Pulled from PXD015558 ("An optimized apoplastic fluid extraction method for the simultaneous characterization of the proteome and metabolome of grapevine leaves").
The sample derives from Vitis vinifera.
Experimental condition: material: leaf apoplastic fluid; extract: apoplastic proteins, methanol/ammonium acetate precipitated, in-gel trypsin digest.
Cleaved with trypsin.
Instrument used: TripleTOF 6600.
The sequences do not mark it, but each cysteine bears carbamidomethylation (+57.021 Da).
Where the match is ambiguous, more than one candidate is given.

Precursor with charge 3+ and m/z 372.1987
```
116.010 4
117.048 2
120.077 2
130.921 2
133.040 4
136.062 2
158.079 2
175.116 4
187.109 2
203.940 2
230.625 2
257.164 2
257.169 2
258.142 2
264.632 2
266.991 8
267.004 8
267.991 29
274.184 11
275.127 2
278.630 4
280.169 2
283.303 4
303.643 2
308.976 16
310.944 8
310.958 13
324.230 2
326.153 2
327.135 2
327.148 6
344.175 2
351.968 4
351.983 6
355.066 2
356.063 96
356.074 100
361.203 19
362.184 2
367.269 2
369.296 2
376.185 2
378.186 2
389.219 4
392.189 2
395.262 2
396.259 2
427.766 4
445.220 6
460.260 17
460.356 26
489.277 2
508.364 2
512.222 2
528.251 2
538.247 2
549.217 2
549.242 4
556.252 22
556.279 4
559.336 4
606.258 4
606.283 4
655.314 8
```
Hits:
#1 [Delta:H(2)C(2)]-HYTQVVWR - 85%
#2 another sequence or form - 15%
Modifications: an acetaldehyde adduct on the N-terminus
Share of listed intensity explained: 18%
Backbone bonds with an ion: 5 of 7
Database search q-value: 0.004
Stretches of unproven order: H1-Y2, T3-Q4
Assignments:
175.116,y1
361.203,y2
460.260,y3
559.336,y4
280.169,y4²⁺
327.148,b2
556.252,b4
278.630,b4²⁺
655.314,b5
344.175,y2-NH3
538.247,b4-H2O
528.251,a4